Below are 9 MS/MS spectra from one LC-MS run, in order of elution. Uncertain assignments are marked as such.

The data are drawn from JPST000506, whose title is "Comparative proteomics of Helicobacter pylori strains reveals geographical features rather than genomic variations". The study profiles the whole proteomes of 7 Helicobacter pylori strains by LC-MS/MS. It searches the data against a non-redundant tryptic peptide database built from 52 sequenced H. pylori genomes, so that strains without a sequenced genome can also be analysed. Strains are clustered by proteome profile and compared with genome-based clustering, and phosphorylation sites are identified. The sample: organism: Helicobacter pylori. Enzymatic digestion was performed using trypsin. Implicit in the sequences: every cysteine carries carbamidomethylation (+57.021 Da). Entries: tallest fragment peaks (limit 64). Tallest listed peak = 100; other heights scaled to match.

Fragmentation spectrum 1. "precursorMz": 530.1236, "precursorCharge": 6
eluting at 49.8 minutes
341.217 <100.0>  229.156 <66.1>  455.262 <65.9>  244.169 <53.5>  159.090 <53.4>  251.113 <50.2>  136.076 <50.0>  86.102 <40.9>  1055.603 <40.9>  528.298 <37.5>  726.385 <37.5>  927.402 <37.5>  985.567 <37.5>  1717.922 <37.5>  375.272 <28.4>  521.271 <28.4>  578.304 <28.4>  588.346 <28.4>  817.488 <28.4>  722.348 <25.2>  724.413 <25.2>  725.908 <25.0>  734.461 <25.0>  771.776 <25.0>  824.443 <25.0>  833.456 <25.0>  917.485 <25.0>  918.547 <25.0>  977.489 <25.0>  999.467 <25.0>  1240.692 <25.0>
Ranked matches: {"VVKGEQNAWYLGISYQVGQASQSVKNPPK": 0.60}
Fragment annotation: 136.076 = Y immonium, 159.090 = W immonium, 244.169 = y2, 341.217 = y3, 455.262 = y4, 528.298 = y10++, 1055.603 = y10

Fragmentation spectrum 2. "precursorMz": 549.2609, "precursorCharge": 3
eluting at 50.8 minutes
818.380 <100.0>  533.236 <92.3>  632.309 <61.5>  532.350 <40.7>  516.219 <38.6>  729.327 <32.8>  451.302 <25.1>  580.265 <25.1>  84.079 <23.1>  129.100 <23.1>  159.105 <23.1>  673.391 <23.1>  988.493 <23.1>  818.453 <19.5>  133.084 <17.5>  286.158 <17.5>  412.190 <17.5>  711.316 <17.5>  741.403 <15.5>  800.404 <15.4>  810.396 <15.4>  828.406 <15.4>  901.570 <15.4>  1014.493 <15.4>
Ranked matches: {"MSAPDGVAVWVNEDR": 0.90}
Mass error: +2.6 ppm
Fragment annotation: 286.158 = VW internal, 516.219 = y4-NH3, 533.236 = y4, 632.309 = y5, 711.316 = b8-H2O, 729.327 = b8, 800.404 = a9, 810.396 = b9-H2O, 818.380 = y6, 828.406 = b9, 988.493 = y8, 1014.493 = b10

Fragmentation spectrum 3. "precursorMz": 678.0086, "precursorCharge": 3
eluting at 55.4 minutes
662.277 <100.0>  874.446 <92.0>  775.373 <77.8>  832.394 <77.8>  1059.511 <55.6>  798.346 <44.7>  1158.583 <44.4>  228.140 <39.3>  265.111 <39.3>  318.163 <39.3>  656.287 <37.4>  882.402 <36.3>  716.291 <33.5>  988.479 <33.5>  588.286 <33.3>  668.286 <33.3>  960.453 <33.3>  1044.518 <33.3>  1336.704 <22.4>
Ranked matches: {"LNENDFVVGAVVINDDGNK": 0.90}
Mass error: +6.4 ppm
Fragment annotation: 662.277 = y6, 716.291 = b6-NH3, 775.373 = y7, 832.394 = b7, 988.479 = b9, 1044.518 = y10, 1059.511 = b10, 1158.583 = b11

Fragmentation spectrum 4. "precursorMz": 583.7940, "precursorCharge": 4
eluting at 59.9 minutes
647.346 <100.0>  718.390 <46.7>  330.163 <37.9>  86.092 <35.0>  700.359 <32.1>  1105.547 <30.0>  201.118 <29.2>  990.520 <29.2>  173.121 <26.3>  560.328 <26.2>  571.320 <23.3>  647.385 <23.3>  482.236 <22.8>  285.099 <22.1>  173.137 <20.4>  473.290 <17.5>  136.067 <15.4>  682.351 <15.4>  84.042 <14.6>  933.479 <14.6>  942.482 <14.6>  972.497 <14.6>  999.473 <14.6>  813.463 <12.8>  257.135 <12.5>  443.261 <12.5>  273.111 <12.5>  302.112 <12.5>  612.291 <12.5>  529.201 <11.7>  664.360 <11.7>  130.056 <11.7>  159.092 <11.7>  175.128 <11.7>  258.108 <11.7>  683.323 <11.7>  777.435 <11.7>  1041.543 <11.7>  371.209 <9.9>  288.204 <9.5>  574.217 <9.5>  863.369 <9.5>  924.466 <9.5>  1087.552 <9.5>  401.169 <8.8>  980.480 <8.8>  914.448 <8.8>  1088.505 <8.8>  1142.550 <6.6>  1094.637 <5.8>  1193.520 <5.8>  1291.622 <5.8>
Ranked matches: {"SIELQEIEVWDGNTASSNALR": 0.90}
Mass error: +5.4 ppm
Fragment annotation: 159.092 = W immonium, 288.204 = y2, 330.163 = b3, 473.290 = y4, 647.346 = y6, 682.351 = b6-H2O, 683.323 = b6-NH3, 700.359 = b6, 718.390 = y7, 924.466 = b8-H2O, 933.479 = y9, 942.482 = b8, 972.497 = y10-H2O, 1041.543 = b9, 1088.505 = y11-NH3, 1291.622 = y12

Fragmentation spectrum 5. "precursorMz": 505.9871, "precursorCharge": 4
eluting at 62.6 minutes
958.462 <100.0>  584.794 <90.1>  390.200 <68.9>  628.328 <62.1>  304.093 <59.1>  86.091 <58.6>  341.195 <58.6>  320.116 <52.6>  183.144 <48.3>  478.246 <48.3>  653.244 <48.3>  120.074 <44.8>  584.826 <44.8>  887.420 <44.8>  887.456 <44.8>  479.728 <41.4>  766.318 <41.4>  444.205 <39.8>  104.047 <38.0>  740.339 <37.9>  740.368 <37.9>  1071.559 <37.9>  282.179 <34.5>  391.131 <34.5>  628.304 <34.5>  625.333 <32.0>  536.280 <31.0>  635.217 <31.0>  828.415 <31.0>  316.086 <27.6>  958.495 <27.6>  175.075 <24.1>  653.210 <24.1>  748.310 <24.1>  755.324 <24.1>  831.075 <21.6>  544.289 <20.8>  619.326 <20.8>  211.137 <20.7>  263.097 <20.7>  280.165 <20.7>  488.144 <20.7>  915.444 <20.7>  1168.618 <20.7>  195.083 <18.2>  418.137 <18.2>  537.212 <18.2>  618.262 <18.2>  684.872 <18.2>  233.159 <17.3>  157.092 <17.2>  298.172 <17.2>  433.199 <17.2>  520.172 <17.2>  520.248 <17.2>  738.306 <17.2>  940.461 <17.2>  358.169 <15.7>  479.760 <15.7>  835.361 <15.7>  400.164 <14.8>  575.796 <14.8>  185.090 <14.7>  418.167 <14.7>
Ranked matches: {"DSMGDFLSPIAFDFHHGK": 0.99}
Mass error: +2.2 ppm
Fragment annotation: 175.075 = a2, 280.165 = LSP-H2O internal, 282.179 = PIA internal, 298.172 = LSP internal, 304.093 = MGD internal, 341.195 = y3, 390.200 = y10+++, 391.131 = b4, 444.205 = y7++, 478.246 = y4, 479.728 = y8++, 488.144 = b5-H2O, 536.280 = y9++, 575.796 = y10-H2O++, 584.794 = y10++, 628.304 = y11++, 635.217 = b6-H2O, 738.306 = a7, 740.339 = y6, 748.310 = b7-H2O, 766.318 = b7, 887.420 = y7, 940.461 = y8-H2O, 958.462 = y8

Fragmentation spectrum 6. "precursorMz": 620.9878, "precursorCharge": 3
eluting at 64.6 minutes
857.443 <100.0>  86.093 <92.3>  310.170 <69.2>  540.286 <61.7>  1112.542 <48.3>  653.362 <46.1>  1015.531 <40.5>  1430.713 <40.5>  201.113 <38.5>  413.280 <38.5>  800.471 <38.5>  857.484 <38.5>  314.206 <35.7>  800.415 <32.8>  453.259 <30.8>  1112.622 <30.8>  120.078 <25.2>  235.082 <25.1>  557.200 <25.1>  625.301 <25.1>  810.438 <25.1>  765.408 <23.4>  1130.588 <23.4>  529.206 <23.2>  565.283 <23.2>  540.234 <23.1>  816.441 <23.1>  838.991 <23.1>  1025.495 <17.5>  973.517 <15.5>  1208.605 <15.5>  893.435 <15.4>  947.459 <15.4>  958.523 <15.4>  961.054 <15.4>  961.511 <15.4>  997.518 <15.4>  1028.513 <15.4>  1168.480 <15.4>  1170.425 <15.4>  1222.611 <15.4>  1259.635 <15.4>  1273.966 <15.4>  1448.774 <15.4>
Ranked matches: {"ISLVGNFDGTGFLTEYK": 0.90}
Mass error: +5.9 ppm
Fragment annotation: 310.170 = y2, 314.206 = b3, 413.280 = b4, 653.362 = y5, 800.415 = y6, 857.443 = y7, 997.518 = y9-H2O, 1112.542 = y10-H2O, 1208.605 = b12

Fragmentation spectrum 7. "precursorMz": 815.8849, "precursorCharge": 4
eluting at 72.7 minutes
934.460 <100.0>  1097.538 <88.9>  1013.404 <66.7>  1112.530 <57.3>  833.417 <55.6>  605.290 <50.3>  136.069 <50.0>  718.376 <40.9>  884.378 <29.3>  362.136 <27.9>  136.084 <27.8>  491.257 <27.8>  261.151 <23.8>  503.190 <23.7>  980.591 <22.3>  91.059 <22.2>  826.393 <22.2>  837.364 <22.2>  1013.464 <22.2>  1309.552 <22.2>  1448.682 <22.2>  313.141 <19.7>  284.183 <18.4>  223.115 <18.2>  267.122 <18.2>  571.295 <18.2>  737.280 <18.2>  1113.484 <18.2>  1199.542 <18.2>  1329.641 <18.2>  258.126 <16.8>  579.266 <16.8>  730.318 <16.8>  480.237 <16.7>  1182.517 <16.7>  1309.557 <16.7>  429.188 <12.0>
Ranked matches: {"FAYSHYDEVSQMVIAATSYYTDINTENK": 0.60}
Fragment annotation: 261.151 = y2, 503.190 = SHYD internal, 605.290 = y5, 718.376 = y6, 934.460 = y8, 1013.404 = b8, 1309.552 = b11-H2O, 1448.682 = y12

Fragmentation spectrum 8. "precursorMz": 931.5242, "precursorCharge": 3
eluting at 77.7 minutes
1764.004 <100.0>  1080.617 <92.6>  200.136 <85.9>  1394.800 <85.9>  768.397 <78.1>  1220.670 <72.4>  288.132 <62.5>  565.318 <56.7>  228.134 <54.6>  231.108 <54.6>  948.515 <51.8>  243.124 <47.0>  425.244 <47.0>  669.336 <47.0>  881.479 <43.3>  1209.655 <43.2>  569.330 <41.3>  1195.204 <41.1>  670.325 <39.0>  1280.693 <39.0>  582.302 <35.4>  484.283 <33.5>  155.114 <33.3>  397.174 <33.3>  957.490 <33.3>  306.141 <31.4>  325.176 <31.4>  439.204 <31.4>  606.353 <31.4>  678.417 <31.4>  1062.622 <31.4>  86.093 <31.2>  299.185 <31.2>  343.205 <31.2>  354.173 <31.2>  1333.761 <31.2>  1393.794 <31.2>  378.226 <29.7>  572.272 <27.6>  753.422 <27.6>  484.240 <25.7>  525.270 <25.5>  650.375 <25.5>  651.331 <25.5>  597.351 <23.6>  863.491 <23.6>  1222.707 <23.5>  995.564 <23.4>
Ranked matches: {"FTGVGGQGVLLAGEILAEAKIVSGGYGTK": 0.90}
Mass error: +13.9 ppm
Fragment annotation: 231.108 = b2-H2O, 288.132 = b3-H2O, 306.141 = b3, 525.270 = y5, 582.302 = y6, 669.336 = y7, 768.397 = y8, 881.479 = y9, 995.564 = y20++, 1062.622 = b22++, 1080.617 = y11, 1209.655 = y12, 1280.693 = y13, 1393.794 = y14

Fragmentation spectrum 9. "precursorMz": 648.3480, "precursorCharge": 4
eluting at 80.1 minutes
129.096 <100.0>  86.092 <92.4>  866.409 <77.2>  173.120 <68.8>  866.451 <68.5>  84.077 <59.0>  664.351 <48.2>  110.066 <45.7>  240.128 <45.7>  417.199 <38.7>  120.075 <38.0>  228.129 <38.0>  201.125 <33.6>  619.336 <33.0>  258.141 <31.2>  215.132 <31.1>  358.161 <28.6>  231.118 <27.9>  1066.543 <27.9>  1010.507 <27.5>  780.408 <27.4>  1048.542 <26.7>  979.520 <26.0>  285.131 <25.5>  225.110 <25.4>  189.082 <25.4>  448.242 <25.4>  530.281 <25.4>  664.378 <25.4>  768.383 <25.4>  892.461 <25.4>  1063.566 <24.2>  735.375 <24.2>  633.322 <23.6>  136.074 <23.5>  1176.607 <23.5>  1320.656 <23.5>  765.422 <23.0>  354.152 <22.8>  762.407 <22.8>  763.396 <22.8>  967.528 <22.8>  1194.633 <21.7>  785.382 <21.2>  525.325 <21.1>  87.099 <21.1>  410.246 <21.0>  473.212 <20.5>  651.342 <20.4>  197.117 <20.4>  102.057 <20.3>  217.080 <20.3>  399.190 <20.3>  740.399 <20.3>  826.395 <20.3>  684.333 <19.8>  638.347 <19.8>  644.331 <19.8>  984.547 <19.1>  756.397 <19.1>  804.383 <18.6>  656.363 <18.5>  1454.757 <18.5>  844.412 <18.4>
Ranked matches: {"SLSEIEANINILVQSISDTSESIK": 0.90}
Mass error: +9.4 ppm
Fragment annotation: 102.057 = E immonium, 201.125 = b2, 399.190 = b4-H2O, 417.199 = b4, 530.281 = b5, 664.351 = y6, 826.395 = b8-H2O, 844.412 = b8, 866.409 = y8, 1066.543 = y10